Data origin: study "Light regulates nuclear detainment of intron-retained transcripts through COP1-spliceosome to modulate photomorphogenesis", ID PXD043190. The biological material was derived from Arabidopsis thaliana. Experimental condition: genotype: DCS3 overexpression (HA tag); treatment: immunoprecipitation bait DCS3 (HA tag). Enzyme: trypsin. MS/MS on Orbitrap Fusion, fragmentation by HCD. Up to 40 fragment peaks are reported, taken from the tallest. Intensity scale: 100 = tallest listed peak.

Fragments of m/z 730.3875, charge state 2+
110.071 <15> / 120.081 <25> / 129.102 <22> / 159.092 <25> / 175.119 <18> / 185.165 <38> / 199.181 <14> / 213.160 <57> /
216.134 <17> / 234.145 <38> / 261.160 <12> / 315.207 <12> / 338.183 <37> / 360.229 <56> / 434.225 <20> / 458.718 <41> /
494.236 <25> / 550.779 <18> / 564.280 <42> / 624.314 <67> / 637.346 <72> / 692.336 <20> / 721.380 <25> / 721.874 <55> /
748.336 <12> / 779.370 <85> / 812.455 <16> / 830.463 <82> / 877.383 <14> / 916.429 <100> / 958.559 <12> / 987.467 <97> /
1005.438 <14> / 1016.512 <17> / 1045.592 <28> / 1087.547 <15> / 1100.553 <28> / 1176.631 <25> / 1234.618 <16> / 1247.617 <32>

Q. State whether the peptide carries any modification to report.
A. None to report.

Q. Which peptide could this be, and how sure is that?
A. WPMSKPSVIAESK - high

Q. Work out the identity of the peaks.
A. 129.102 is y1-H2O+; 159.092 is immonium W; 216.134 is y2-H2O+; 234.145 is y2+; 434.225 is y4+; 637.346 is y12++; 721.380 is prec-H2O++; 721.874 is prec-NH3++; 812.455 is y8-H2O+; 830.463 is y8+; 958.559 is y9+; 1045.592 is y10+; 1176.631 is y11+

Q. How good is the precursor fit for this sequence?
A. The computed m/z is 730.3843; the error is therefore +4.4 ppm.

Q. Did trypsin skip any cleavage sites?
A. There are none.